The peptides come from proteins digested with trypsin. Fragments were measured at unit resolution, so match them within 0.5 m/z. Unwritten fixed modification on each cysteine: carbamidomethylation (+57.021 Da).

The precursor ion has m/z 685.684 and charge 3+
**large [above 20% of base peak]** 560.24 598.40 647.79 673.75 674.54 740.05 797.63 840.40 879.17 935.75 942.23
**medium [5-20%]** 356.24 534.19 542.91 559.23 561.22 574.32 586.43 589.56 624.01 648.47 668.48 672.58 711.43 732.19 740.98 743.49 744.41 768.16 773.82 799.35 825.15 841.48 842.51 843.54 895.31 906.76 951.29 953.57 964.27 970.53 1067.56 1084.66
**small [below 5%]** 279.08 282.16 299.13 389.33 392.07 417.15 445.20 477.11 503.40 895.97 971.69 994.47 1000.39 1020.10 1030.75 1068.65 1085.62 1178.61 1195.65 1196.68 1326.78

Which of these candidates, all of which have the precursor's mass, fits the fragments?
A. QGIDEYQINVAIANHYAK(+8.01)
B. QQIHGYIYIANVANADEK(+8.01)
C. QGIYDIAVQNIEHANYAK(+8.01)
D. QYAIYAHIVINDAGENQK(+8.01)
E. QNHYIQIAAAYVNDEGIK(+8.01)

Which one? C, QGIYDIAVQNIEHANYAK(+8.01). Counting the matched b and y ions gives 11 for A, 6 for B, 21 for C, 4 for D and 6 for E.

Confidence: 0.99
Identified fragments: 282.16 [b3-NH3] | 299.13 [b3] | 356.24 [y6^2] | 389.33 [y3] | 445.20 [b4-NH3] | 503.40 [y4] | 534.19 [y9^2] | 542.91 [b10-H2O^2] | 559.23 [b5-H2O] | 560.24 [b5-NH3] | 561.22 [b5-NH3+i] | 574.32 [y5] | 586.43 [y15^3] | 589.56 [y10-H2O^2] | 598.40 [y10^2] | 624.01 [y16^3] | 647.79 [y11^2] | 711.43 [y6] | 740.05 [y13^2] | 743.49 [b7-H2O] | 768.16 [b14-H2O^2] | 797.63 [y14^2] | 825.15 [b15-H2O^2] | 840.40 [y7] | 841.48 [y7+i] | 842.51 [b8-H2O] | 879.17 [y15^2] | 906.76 [b16-H2O^2] | 935.75 [y16^2] | 942.23 [b17-H2O^2] | 951.29 [b17^2] | 953.57 [y8] | 964.27 [y17^2] | 970.53 [b9-H2O] | 1067.56 [y9] | 1068.65 [y9+i] | 1178.61 [y10-NH3] | 1195.65 [y10] | 1196.68 [y10+i] | 1326.78 [b12-H2O]